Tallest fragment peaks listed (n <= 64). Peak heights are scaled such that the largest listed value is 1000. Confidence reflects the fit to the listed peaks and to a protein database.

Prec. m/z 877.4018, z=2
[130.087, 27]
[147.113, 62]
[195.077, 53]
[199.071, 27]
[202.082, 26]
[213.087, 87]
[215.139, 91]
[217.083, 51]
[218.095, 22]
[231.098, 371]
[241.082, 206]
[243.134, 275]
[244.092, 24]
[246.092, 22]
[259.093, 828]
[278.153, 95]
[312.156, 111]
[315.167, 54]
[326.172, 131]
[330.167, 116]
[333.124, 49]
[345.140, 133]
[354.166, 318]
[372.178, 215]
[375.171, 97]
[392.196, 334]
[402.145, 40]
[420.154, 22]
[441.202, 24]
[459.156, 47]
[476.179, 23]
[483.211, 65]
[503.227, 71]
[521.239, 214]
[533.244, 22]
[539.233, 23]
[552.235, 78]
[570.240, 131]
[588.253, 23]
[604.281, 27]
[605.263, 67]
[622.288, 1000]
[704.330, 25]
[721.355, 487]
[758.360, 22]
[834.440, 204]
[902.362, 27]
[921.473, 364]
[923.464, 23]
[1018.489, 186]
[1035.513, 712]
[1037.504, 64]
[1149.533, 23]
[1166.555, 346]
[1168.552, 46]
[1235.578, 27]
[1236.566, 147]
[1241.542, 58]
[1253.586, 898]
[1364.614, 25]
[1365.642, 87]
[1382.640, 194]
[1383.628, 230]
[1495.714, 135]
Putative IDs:
* EELESMNSLVTENMK - 0.99
Molecular formula: C71H120N18O29S2 | Calculated mass: 1752.7910 Da | Precursor mass error: -1.1 ppm | Intensity explained: 90% | Bonds covered: 13 of 14 | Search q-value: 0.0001 | Organism: Trichoplusia ni | Measured neutral mass: 1752.789 Da
Fragment matches:
130.087 → y1-NH3
147.113 → y1
199.071 → internal ES-H2O
202.082 → internal NS
215.139 → internal EL-CO
217.083 → internal ES
218.095 → internal MN-CO
231.098 → a2
241.082 → b2-H2O
243.134 → internal EL
244.092 → internal EN
246.092 → internal MN
259.093 → b2
278.153 → y2
312.156 → internal LES-H2O
315.167 → internal NSL
330.167 → internal LES
333.124 → internal SMN
345.140 → internal TEN
354.166 → b3-H2O
372.178 → b3
375.171 → y3-NH3
392.196 → y3
420.154 → internal SMNS
476.179 → internal TENM
483.211 → b4-H2O
503.227 → y4-H2O
521.239 → y4
570.240 → b5-H2O
588.253 → b5
604.281 → y5-H2O
605.263 → y5-NH3
622.288 → y5
704.330 → y6-NH3
721.355 → y6
834.440 → y7
902.362 → b8-H2O
921.473 → y8
1018.489 → y9-NH3
1035.513 → y9
1149.533 → y10-NH3
1166.555 → y10
1235.578 → y11-H2O
1236.566 → y11-NH3
1253.586 → y11
1364.614 → y12-H2O
1382.640 → y12
1495.714 → y13

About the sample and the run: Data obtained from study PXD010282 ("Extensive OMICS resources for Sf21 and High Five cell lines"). Species listed for the study: Spodoptera frugiperda and Trichoplusia ni. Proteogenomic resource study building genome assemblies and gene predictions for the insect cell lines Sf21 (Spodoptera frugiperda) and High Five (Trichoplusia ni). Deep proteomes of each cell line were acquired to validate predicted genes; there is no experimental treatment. Sample conditions: strain: High Five; material: cells; extract: tryptic peptides, high pH reversed-phase prefractionated; method: MaxQuant Andromeda peak list, HCD FTMS. Proteolysis: trypsin. Where isotope peaks gave a fragment's charge, it was converted to its singly charged m/z.